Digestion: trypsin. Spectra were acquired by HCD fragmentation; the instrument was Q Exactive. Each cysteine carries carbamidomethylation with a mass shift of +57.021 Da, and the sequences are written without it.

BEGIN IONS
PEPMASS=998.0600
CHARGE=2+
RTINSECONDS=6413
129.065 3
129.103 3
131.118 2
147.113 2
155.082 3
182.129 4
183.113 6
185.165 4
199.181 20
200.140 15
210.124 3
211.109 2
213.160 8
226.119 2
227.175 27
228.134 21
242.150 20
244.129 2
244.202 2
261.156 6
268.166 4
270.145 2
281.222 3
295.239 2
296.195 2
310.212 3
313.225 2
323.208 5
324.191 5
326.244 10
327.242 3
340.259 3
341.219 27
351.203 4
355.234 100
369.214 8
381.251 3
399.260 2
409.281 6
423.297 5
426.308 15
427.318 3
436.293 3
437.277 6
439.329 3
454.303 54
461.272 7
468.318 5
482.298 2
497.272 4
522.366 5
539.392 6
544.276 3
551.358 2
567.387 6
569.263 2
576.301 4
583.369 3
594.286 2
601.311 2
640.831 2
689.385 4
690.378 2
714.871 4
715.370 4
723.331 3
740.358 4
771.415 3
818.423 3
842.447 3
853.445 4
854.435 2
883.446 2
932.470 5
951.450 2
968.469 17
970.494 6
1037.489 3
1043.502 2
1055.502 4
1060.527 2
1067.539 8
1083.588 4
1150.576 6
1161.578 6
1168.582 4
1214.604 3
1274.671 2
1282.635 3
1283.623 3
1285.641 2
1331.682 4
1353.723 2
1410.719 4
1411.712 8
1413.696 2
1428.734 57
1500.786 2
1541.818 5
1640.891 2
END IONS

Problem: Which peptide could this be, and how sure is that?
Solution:
* LLQVIPGLTQNELDSINK	secure, 99%

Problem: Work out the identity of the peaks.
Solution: y_1-H2O (129.103); y_1 (147.113); PG internal (155.082); VI-CO internal (185.165); a_2 (199.181); QV-CO internal (200.140); VI internal (213.160); b_2 (227.175); QV internal (228.134); LQ internal (242.150); y_2-NH3 (244.129); y_2 (261.156); IPG internal (268.166); VIP internal (310.212); a_3 (327.242); LQV internal (341.219); b_3 (355.234); PGLT internal (369.214); IPGL internal (381.251); a_4 (426.308); b_4-H2O (436.293); b_4-NH3 (437.277); b_4 (454.303); y_4 (461.272); PGLTQ internal (497.272); a_5 (539.392); b_5 (567.387); y_5 (576.301); y_6 (689.385); y_13^2 (714.871); y_13^2+i (715.370); y_14^2 (771.415); y_7 (818.423); y_8 (932.470); y_9-NH3 (1043.502); y_9 (1060.527); y_10 (1161.578); y_11 (1274.671); y_12 (1331.682); y_13-H2O (1410.719); y_13-NH3 (1411.712); y_13 (1428.734); y_14 (1541.818); y_15 (1640.891)

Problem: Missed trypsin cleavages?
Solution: No missed sites.

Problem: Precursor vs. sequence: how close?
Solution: theoretical_mz=998.0597; error=+0.3 ppm.

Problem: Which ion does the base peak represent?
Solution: The m/z 355.234 peak is b_3, meaning the first 3 residues (LLQ), charge 1+.

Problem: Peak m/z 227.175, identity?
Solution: What appears at m/z 227.175 is b_2, namely the first 2 residues (LL), charge 1+.